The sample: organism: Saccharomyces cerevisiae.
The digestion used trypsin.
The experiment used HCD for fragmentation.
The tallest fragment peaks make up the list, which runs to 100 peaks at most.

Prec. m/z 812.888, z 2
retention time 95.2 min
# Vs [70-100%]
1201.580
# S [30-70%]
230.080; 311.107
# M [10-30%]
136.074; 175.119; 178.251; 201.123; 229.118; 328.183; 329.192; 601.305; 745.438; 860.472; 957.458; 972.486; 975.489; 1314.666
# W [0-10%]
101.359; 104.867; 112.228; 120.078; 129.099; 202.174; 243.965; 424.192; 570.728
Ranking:
#1 YM[Oxidation]LPEDDSAIIWR: 0.99
Modified residues: oxidation on M2
Chemical formula: C73H109N17O23S
Monoisotopic mass: 1623.7603 Da
Cleavages seen: 6 of 12
Order not fixed by the main ion series: Y1-M2, P4-E5, S8-W12
Fragment matches:
  175.119 y1 +R
  745.438 y6
  860.472 y7 +D
  975.489 y8 +D
  1201.580 y10 +PE
  601.305 y10^2
  1314.666 y11 +L
  311.107 b2 +YM[Oxidation]
  424.192 b3 +L
  136.074 imm Y